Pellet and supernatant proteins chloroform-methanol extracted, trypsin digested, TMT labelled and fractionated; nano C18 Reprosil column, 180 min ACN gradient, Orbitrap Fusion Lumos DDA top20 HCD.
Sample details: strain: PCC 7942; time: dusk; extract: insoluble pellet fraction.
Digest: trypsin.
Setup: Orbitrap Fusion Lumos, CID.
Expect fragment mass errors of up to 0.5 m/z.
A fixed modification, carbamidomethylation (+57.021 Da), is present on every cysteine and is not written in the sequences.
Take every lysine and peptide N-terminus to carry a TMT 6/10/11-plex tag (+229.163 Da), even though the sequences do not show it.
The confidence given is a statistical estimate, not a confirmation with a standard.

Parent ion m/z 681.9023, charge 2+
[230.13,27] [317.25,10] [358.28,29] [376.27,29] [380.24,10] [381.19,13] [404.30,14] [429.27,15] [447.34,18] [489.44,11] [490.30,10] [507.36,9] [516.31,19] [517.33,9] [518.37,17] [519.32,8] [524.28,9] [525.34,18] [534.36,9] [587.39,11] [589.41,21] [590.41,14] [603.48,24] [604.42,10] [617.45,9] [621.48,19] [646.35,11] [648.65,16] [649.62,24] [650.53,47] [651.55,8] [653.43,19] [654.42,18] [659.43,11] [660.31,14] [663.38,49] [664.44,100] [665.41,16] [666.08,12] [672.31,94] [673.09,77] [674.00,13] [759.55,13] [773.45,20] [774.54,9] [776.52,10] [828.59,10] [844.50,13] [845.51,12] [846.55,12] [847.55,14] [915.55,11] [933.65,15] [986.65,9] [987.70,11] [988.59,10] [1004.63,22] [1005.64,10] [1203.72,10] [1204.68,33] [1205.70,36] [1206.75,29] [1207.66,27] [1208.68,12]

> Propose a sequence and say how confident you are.
#1 SAQAGETLK [0.99]

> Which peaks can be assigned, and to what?
- 317.25: b1
- 358.28: y1-H2O
- 376.27: y1
- 489.44: y2
- 516.31: b3
- 587.39: b4
- 773.45: b6
- 774.54: b6 iso1
- 776.52: y5
- 847.55: y6
- 987.70: b8

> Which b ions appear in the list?
b1, b3, b4, b6 and b8.

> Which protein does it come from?
Phenylalanine--tRNA ligase beta subunit (pheT, P74764), residues 288 to 296; number of other genes with the same peptide: 1.

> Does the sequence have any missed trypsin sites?
The peptide contains none.

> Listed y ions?
y1, y2, y5 and y6.